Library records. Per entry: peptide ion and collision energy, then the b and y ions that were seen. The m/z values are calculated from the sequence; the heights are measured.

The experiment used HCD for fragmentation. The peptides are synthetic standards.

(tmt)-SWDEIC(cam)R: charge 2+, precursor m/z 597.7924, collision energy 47
1) 175.119 [97] (y1)
2) 317.202 [49] (b1)
3) 335.150 [21] (y2)
4) 448.234 [24] (y3)
5) 503.282 [11] (b2)
6) 577.276 [31] (y4)
7) 618.308 [100] (b3)
8) 692.303 [4] (y5)
9) 747.351 [27] (b4)
10) 878.383 [2] (y6)

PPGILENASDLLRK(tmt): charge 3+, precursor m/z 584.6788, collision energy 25
1) 379.776 [80] (y4++)
2) 573.346 [20] (y8++)
3) 637.867 [40] (y9++)
4) 694.409 [80] (y10++)
5) 779.462 [60] (y12++)
6) 827.988 [100] (y13++)
7) 994.484 [40] (b10)

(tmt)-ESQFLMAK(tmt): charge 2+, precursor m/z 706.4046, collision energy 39
1) 359.213 [95] (b1)
2) 376.276 [86] (y1)
3) 446.245 [51] (b2)
4) 447.313 [90] (y2)
5) 574.303 [94] (b3)
6) 578.353 [79] (y3)
7) 691.437 [54] (y4)
8) 721.372 [100] (b4)
9) 834.456 [86] (b5)
10) 838.506 [35] (y5)
11) 965.496 [47] (b6)
12) 1036.533 [24] (b7)
13) 1053.596 [28] (y7)

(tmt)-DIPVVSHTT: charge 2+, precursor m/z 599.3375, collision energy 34
1) 120.066 [5] (y1)
2) 221.113 [9] (y2)
3) 345.197 [54] (b1)
4) 358.172 [22] (y3)
5) 445.204 [11] (y4)
6) 458.281 [100] (b2)
7) 489.285 [25] (b7++)
8) 539.808 [52] (b8++)
9) 544.273 [3] (y5)
10) 555.334 [19] (b3)
11) 654.402 [98] (b4)
12) 740.394 [2] (y7)
13) 753.471 [71] (b5)
14) 840.503 [82] (b6)
15) 977.562 [2] (b7)

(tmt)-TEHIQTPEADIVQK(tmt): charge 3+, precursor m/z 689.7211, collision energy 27
1) 252.671 [1] (y2++)
2) 299.163 [6] (b3++)
3) 302.205 [4] (y3++)
4) 355.705 [5] (b4++)
5) 376.276 [24] (y1)
6) 419.735 [41] (b5++)
7) 460.260 [3] (b2)
8) 470.258 [38] (b6++)
9) 504.334 [55] (y2)
10) 518.785 [2] (b7++)
11) 564.827 [37] (y8++)
12) 583.306 [19] (b8++)
13) 597.319 [20] (b3)
14) 603.403 [55] (y3)
15) 615.351 [10] (y9++)
16) 618.825 [15] (b9++)
17) 676.338 [100] (b10++)
18) 679.380 [2] (y10++)
19) 710.403 [21] (b4)
20) 716.487 [14] (y4)
21) 732.880 [36] (b11++)
22) 782.414 [14] (b12++)
23) 831.514 [16] (y5)
24) 838.462 [15] (b5)
25) 846.444 [3] (b13++)
26) 902.551 [11] (y6)
27) 939.510 [25] (b6)
28) 1031.593 [4] (y7)
29) 1128.646 [24] (y8)
30) 1229.694 [6] (y9)
31) 1351.669 [2] (b10)